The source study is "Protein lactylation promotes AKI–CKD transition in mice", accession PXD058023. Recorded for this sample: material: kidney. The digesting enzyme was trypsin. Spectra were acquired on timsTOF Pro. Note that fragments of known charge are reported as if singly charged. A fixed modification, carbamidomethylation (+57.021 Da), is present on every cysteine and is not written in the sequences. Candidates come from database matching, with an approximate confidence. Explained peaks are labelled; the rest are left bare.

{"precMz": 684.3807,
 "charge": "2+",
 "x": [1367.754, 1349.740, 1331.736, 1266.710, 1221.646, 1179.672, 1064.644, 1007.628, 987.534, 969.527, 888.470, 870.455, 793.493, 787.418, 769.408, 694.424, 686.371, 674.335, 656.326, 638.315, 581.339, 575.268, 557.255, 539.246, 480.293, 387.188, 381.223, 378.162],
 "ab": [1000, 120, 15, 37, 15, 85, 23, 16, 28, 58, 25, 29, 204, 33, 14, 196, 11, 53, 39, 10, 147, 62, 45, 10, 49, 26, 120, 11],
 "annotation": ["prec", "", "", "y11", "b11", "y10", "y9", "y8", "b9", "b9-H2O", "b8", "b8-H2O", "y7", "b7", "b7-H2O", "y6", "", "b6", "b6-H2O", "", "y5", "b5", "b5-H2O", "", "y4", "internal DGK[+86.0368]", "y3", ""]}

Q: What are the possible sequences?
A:
  TSDGK[+86.0368]VITVPHK: 90%

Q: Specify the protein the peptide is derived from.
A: Metaxin-1 (Mtx1, A0A6I8MWZ8), residues 202 to 213.

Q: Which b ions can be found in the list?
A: b5, b6, b7, b8, b9 and b11.

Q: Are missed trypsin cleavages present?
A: Missed sites: 0.

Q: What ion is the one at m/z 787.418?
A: Identity of m/z 787.418: b7 - the first 7 residues (TSDGKVI), charge 1+.